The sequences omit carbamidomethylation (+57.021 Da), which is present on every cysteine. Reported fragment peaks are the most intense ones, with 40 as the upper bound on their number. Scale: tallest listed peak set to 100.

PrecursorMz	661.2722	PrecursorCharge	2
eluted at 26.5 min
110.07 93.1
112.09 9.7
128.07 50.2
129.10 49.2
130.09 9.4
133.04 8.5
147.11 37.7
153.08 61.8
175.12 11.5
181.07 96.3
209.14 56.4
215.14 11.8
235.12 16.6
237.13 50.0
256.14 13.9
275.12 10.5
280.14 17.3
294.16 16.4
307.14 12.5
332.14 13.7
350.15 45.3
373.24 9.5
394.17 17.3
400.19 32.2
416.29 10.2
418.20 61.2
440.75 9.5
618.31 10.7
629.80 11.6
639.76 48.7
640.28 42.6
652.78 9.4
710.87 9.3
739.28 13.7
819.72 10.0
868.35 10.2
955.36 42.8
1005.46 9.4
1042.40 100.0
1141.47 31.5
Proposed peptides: {"(+43.01)-HVSSETDESCK": "very high, 99%"}
PTMs: carbamylation on the N-terminus; Theoretical neutral mass: 1320.5252 Da; Precursor mass error: +3.5 ppm; Matched intensity: 51%; Bonds covered: 8 of 10; Species: Homo sapiens; Observed mass: 1320.530 Da
Fragment annotation: y9+ = 1042.40, b1+ = 181.07, H immonium = 110.07, a1+ = 153.08, y1-H2O+ = 129.10, y8+ = 955.36, y1+ = 147.11, y10+ = 1141.47, b2+ = 280.14, y3+ = 394.17, y6+ = 739.28, y2+ = 307.14, y7+ = 868.35, y1-NH3+ = 130.09, C(cam) immonium = 133.04

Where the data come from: Organism: Homo sapiens. Sample details: material: cell line; strain: SNU119. Proteins were cut into peptides with trypsin. Fragmentation: HCD.